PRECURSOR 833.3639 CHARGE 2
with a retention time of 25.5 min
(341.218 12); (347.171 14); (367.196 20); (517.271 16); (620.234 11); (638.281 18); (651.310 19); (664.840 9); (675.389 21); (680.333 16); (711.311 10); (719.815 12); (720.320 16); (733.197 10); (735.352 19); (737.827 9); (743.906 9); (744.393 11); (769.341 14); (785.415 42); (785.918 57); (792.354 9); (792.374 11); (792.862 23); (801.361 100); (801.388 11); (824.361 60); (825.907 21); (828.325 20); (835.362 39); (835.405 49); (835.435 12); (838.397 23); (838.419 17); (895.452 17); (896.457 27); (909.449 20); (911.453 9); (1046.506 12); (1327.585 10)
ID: EVM[Oxidation]EDHAGTYGLGDR
Certainty: favoured
Precursor neutral mass: 1664.713 Da
Ion assignments:
347.17: y_3+
517.27: y_5+
620.23: b_5+
680.33: y_6+
824.36: precursor-H2O++
828.33: b_7+
838.40: y_8+
909.45: y_9+
1046.51: y_10+

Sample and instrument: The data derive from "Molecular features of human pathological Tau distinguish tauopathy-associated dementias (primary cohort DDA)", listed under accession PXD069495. The material is from Homo sapiens. Conditions of this sample: material: cerebral cortex; clinical group: Alzheimer disease; extract: sarkosyl-insoluble fraction. Proteolysis was carried out with trypsin. MS instrument: timsTOF Pro.